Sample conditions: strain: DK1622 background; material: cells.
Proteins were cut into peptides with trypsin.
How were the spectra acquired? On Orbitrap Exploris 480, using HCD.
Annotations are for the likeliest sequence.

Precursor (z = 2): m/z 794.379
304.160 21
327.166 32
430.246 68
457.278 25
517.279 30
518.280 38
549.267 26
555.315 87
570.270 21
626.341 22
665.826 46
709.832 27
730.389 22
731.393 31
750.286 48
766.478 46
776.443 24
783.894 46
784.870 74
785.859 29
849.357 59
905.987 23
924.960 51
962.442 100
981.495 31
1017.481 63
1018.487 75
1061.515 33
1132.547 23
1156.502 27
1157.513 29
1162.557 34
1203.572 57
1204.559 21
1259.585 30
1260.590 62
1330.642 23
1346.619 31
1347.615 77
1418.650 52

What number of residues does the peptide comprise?
Peptide length = 15 residues.

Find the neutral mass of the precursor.
Subtract 1.00728 from the m/z and multiply the result by 2: 1586.743 Da.

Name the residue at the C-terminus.
Arginine (R).

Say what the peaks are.
y_2+ +ER at 304.160, y_6+ at 750.286, y_7+ +V at 849.357, y_8+ +L at 962.442, y_9+ +V at 1061.515, y_10+ +T at 1162.557, y_12+ +PA at 1330.642, y_12++ at 665.826, prec-NH3++ at 785.859

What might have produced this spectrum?
1) GEAPATVLVTDDDER - confident

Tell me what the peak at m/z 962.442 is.
m/z: 962.442 | Ion: y_8+ | Description: the last 8 residues (LVTDDDER), charge 1+

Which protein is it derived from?
DNA-binding response regulator, Fis family (MXAN_6224, Q1CZ18), residues 4 to 18.